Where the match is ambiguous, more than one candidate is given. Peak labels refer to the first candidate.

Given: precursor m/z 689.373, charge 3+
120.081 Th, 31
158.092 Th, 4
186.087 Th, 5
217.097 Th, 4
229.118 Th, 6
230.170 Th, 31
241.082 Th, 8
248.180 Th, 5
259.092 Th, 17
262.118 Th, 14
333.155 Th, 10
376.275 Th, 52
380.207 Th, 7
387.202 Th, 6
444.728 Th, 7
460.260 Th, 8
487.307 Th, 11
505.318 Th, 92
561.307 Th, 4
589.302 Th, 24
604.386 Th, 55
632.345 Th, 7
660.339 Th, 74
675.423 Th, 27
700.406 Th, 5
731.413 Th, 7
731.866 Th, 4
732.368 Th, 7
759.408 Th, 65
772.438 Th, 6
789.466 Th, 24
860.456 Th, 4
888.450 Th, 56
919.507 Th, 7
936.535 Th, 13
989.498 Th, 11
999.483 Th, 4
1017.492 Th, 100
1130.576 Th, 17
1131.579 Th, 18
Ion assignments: y1 +K(tmt) at 376.275 | y2 +E at 505.318 | y3 +V at 604.386 | y4 +A at 675.423 | y5 +N at 789.466 | y6 +F at 936.535 | b2 +(tmt)-TE at 460.260 | b3 +E at 589.302 | b4 +A at 660.339 | b5 +V at 759.408 | b6 +E at 888.450 | b7 +E at 1017.492 | b8 +I at 1130.576 | y2-18 at 487.307 | y5-17 at 772.438 | y6-17 at 919.507 | b7-18 at 999.483 | a3 at 561.307 | a4 at 632.345 | a5 at 731.413 | a6 at 860.456 | a7 at 989.498 | internal-NA-28 at 158.092 | internal-NA at 186.087 | internal-VE at 229.118 | internal-EE-18 at 241.082 | internal-EE at 259.092 | internal-FN at 262.118 | internal-FNA at 333.155 | immonium F at 120.081 | tag ion at 230.170 | b8 iso1 at 1131.579
Best match: (tmt)-TEEAVEEIFNAVEK(tmt) (99%)
Mods: a TMT 6/10/11-plex tag on the N-terminus and a TMT 6/10/11-plex tag on K14
Theoretical neutral mass: 2065.0985 Da
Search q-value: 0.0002
Protein's organism: Drosophila melanogaster
Stretches of unproven order: T1-E2

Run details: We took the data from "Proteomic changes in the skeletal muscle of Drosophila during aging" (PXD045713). The origin of the sample is Drosophila melanogaster. Conditions of this sample: run type: fraction series; strain: w1118; material: thorax (skeletal muscle), male; mixed conditions: age 1 week and 8 weeks; fraction: 8. The proteins were cleaved with trypsin. Acquired on Orbitrap Fusion with HCD.